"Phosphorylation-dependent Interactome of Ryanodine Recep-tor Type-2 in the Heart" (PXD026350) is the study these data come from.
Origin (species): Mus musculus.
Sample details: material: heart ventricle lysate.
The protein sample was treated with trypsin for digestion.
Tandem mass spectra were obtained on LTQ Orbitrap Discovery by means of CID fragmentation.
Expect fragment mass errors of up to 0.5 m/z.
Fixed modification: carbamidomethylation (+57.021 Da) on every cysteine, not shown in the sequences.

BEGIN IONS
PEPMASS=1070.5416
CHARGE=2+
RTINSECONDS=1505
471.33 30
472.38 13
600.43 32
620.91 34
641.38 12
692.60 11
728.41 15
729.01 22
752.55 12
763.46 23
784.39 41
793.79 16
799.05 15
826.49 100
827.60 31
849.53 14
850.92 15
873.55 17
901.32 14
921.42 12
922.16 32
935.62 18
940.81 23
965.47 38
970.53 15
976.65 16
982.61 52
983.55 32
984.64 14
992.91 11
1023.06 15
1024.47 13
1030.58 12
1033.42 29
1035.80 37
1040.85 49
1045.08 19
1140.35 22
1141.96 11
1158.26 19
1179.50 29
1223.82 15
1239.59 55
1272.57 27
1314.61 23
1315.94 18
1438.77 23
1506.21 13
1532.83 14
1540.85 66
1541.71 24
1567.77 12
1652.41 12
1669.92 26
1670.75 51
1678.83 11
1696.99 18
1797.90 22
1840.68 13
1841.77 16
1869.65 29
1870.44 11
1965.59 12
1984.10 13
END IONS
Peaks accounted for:
471.33 → y4+
600.43 → y5+
826.49 → y7+
982.61 → y8+
1239.59 → y10+
728.41 → y12++
1314.61 → b11+
1540.85 → b13+
1669.92 → b14+
1797.90 → b15+
1438.77 → y12-NH3+
1567.77 → y13-NH3+
873.55 → a8+
472.38 → y4+ isotope
827.60 → y7+ isotope
983.55 → y8+ isotope
1541.71 → b13+ isotope
Putative peptide: LANKEESEKERPEEQAPR (confident)
Modifications: none
Calculated monoisotopic mass: 2139.0556 Da
Matched intensity: 38%
Backbone bonds with an ion: 7 of 17
Species: Mus musculus
Precursor neutral mass: 2139.069 Da